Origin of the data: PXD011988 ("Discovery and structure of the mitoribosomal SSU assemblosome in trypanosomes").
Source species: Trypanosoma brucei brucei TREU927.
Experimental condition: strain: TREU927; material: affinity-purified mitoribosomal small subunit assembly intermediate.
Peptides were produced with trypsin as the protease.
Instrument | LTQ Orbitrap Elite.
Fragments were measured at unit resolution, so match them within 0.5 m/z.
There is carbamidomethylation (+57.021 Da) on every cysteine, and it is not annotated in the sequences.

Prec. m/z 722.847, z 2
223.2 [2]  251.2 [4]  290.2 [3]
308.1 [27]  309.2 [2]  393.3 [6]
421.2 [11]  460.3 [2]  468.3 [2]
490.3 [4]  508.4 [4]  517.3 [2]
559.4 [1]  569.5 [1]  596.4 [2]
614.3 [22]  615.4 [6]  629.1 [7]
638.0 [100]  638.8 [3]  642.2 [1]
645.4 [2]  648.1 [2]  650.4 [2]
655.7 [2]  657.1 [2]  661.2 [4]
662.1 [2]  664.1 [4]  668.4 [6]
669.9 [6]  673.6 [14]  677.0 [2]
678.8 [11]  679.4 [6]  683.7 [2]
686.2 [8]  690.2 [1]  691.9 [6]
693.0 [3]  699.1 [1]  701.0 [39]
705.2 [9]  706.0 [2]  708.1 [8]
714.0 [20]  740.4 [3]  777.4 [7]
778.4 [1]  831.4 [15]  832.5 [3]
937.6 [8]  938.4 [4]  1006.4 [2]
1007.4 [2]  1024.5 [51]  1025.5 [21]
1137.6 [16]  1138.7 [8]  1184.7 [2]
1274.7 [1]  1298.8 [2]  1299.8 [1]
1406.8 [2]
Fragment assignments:
  460.3 y4+
  517.3 y5+
  614.3 y6+
  777.4 y7+
  937.6 y8+
  1024.5 y9+
  1137.6 y10+
  638.0 y11++
  673.6 y12++
  308.1 b3+
  421.2 b4+
  508.4 b5+
  668.4 b6+
  831.4 b7+
  596.4 y6-H2O+
  290.2 b3-H2O+
  490.3 b5-H2O+
  393.3 a4+
  714.0 prec-H2O++
  615.4 y6+ iso1
  778.4 y7+ iso1
  832.5 b7+ iso1
  938.4 y8+ iso1
  1025.5 y9+ iso1
  1138.7 y10+ iso1
Top candidate: VAHISCYPGPTDK 99%
PTMs: only the fixed ones; Monoisotopic mass: 1443.6816 Da; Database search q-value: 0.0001; Source protein: Ribosomal protein L22p/L17e (Tb07.13M20.680, Q57Y86); Organism: Trypanosoma brucei